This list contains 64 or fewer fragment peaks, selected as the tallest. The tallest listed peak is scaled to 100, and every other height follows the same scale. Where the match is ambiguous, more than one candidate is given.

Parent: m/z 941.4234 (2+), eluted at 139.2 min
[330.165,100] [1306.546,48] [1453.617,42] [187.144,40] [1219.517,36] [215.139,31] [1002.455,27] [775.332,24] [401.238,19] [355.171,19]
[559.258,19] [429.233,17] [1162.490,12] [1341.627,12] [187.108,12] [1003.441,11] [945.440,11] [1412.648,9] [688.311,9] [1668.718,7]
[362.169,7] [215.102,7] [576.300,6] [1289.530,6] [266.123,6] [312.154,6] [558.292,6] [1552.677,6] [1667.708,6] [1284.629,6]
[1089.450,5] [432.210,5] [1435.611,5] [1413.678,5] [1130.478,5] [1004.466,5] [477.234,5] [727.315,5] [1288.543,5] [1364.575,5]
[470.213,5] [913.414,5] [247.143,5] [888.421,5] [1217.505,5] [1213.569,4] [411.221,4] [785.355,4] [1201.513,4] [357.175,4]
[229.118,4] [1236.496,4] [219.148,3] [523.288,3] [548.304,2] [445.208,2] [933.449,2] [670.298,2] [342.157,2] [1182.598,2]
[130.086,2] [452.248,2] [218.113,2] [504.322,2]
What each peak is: 330.165 b3, 1306.546 y13, 1453.617 y14, 187.144 a2, 1219.517 y12, 215.139 b2, 1002.455 y10, 775.332 y7, 401.238 a4, 355.171 y3, 559.258 y5, 429.233 b4, 1162.490 y11, 187.108 int. DV-CO, 945.440 y9, 688.311 y6, 1668.718 y16 M+1, 362.169 int. DVF, 215.102 int. DV, 576.300 b5, 1289.530 y13-NH3, 266.123 int. HQ, 312.154 b3-H2O, 558.292 b5-H2O, 1552.677 y15, 1667.708 y16, 1435.611 y14-H2O, 727.315 y14(2+), 1288.543 y13-H2O, 470.213 int. GFHQ, 247.143 int. VF, 888.421 y8, 411.221 b4-H2O, 1201.513 y12-H2O, 229.118 int. LD, 219.148 int. VF-CO, 548.304 a5, 670.298 y6-H2O, 342.157 int. GFH, 218.113 y2
Best match: TLDVFSGC[+57.0215]GGLSEGFHQA
Reliability: 0.99
Modifications: carbamidomethylation on C8
Formula: C81H120N22O28S
Monoisotopic mass: 1880.8363 Da
Precursor mass error: -2.2 ppm
Backbone bonds with an ion: 14 of 17
Taxon: Homo sapiens
Residues the ladder does not order: T1-L2, G14-F15, Q17-A18

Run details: organism=Homo sapiens. Recorded for this sample: strain: K562; treatment: none (nuclear proteome); extract: nuclear extract, FASP digest; method: label-free, SAX fractionation; fraction: SAX pH 5. Fragmentation mode: HCD.